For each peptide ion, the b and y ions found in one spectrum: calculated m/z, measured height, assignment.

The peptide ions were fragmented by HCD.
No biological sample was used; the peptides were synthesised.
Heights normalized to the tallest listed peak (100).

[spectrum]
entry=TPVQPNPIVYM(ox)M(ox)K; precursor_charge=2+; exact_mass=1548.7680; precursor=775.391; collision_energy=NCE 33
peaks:
147.113;10 y1
199.108;50 b2
294.148;19 y2
298.176;72 b3
426.235;100 b4
441.184;22 y3
457.230;10 y7^2
523.287;2 b5
562.778;5 y9^2
604.247;40 y4
637.330;10 b6
703.315;27 y5
724.867;2 y12^2
734.383;5 b7
816.399;3 y6
847.467;7 b8
913.452;46 y7
946.536;7 b9
1027.495;7 y8
1124.548;82 y9
1252.606;6 y10
1351.675;4 y11

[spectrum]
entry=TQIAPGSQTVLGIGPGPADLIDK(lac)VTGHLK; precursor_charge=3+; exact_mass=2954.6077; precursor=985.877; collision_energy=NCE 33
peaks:
147.113;9 y1
230.114;100 b2
260.197;6 y2
343.198;33 b3
397.256;3 y3
414.235;11 b4
454.277;5 y4
555.325;7 y5
654.393;9 y6
739.914;9 y13^2
816.951;13 y15^2
845.462;14 y16^2
854.509;16 y7
930.515;6 y18^2
969.536;19 y8
1082.620;14 y9
1195.704;12 y10
1271.697;8 y25^2
1310.731;7 y11
1478.821;11 y13
1535.843;11 y14
1632.896;17 y15
1689.917;28 y16
1860.023;9 y18
1973.107;4 y19

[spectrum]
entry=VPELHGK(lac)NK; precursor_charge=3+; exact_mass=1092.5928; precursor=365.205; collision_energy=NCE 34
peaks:
131.081;5 y2^2
147.113;35 y1
197.128;18 b2
261.156;42 y2
328.180;47 y5^2
384.722;12 y6^2
449.243;20 y7^2
461.272;20 y3
497.769;22 y8^2
518.293;100 y4
655.352;64 y5
768.436;26 y6
897.479;11 y7

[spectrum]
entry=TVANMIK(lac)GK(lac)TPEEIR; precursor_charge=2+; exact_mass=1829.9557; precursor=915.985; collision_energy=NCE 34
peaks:
175.119;25 y1
201.123;17 b2
272.160;7 b3
288.203;16 y2
386.203;10 b4
417.246;6 y3
517.244;12 b5
546.288;2 y4
601.325;2 y9^2
630.328;5 b6
643.341;38 y5
643.345;38 b11^2
744.389;25 y6
944.505;12 y7
1001.526;100 y8
1201.642;90 y9
1314.726;34 y10
1445.767;13 y11
1559.810;7 y12
1630.847;7 y13

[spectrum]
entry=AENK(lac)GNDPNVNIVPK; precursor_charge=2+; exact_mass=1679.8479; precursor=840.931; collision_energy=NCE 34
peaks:
147.113;18 y1
201.087;11 b2
244.166;100 y2
315.130;9 b3
343.234;20 y3
456.318;3 y4
515.246;16 b4
570.361;11 y5
669.429;3 y6
801.337;3 b7
880.525;37 y8
995.552;7 y9
1109.595;8 y10
1111.501;2 b10
1166.616;26 y11
1338.628;3 b12
1366.733;4 y12

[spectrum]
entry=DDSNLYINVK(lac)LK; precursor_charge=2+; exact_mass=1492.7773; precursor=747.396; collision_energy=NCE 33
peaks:
147.113;11 y1
231.061;34 b2
260.197;10 y2
318.093;12 b3
432.136;18 b4
460.313;38 y3
545.220;27 b5
559.381;16 y4
673.424;47 y5
708.284;4 b6
786.508;71 y6
949.572;100 y7
1034.479;1 b9
1062.656;20 y8
1176.699;6 y9
1263.731;2 y10

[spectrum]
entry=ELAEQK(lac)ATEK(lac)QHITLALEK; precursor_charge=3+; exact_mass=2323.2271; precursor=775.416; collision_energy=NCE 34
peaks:
147.113;56 y1
243.134;70 b2
276.155;37 y2
314.171;19 b3
389.239;32 y3
443.214;7 b4
460.277;32 y4
462.779;7 y8^2
573.361;17 y5
626.867;24 y10^2
674.408;52 y6
691.388;18 y11^2
741.912;75 y12^2
771.388;3 b6
777.430;100 y13^2
787.492;28 y7
877.488;56 y14^2
924.551;43 y8
941.518;13 y15^2
1006.039;10 y16^2
1041.557;19 y17^2
1052.610;25 y9
1252.726;28 y10
1381.769;16 y11
1482.816;32 y12
1553.853;19 y13